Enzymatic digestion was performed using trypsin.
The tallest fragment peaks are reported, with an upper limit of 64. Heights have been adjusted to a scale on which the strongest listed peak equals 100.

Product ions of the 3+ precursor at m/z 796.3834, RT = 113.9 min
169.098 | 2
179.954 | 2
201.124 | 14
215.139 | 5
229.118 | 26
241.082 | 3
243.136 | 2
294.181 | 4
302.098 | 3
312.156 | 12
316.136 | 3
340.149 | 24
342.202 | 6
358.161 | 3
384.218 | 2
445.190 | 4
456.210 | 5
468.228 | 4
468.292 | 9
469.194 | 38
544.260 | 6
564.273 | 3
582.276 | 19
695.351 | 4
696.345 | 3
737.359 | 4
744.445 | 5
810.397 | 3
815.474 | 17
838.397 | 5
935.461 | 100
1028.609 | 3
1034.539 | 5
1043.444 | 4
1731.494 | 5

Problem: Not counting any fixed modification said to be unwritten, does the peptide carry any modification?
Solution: Yes, it bears cyclisation to pyroglutamate on the N-terminus.

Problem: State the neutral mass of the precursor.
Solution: Subtract 1.00728 from the m/z and multiply the result by 3: 2386.128 Da.

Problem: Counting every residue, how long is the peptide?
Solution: Length: 20 residues.

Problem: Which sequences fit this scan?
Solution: [-17.0265]-QEVELIDLEDGEVPTEQWFK
Chance of being right: 99%
Alternatives: none close

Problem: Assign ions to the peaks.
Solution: y7 = 935.461, b4 = 469.194, b3 = 340.149, b5 = 582.276, a3 = 312.156, internal VEL = 342.202, y6 = 838.397, y8 = 1034.539, internal PTEQ = 456.210, y7++ = 468.228, y2 = 294.181, b6 = 695.351, y5 = 737.359, b2 = 241.082, internal EVE = 358.161, b7 = 810.397, internal EDG = 302.098, b5-H2O = 564.273
Likely co-fragmented peptide: DLTDVIIPAM[+15.9949]FENVAYIPVPR (3+, m/z 797.09): b2 = 229.118, b4 = 445.190, y4 = 468.292, b5 = 544.260, y7 = 815.474